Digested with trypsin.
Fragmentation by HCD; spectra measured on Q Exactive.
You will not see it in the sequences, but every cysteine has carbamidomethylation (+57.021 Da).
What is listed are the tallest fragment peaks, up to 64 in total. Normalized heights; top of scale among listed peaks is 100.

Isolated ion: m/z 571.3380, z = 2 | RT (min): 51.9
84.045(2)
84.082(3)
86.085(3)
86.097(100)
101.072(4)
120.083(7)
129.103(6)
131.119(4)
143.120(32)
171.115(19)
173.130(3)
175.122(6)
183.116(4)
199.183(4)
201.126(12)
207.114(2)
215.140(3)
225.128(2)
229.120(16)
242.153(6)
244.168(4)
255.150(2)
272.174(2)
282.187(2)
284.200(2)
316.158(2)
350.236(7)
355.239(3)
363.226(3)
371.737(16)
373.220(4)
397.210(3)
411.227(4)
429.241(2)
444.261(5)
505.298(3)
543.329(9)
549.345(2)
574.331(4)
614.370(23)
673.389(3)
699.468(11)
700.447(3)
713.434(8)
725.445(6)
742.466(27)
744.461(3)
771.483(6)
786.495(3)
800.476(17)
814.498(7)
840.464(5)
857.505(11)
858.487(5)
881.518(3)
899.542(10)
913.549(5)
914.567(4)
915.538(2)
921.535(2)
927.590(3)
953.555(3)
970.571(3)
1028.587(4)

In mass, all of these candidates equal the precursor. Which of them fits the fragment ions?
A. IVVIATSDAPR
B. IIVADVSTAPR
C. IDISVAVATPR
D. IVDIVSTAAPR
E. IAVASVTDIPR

Answer: C (IDISVAVATPR). Tally of matched b and y ions: 3 for A, 4 for B, 12 for C, 3 for D and 5 for E.

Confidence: 0.99
Fragment matches: 86.10 imm L/I; 143.12 int VA-CO; 171.12 int VA; 175.12 y_1; 201.13 a_2; 229.12 b_2; 242.15 int AVA; 255.15 y_2-NH3; 272.17 y_2; 373.22 y_3; 411.23 b_4-H2O; 429.24 b_4; 444.26 y_4; 543.33 y_5; 614.37 y_6; 713.43 y_7; 800.48 y_8; 913.55 y_9; 1028.59 y_10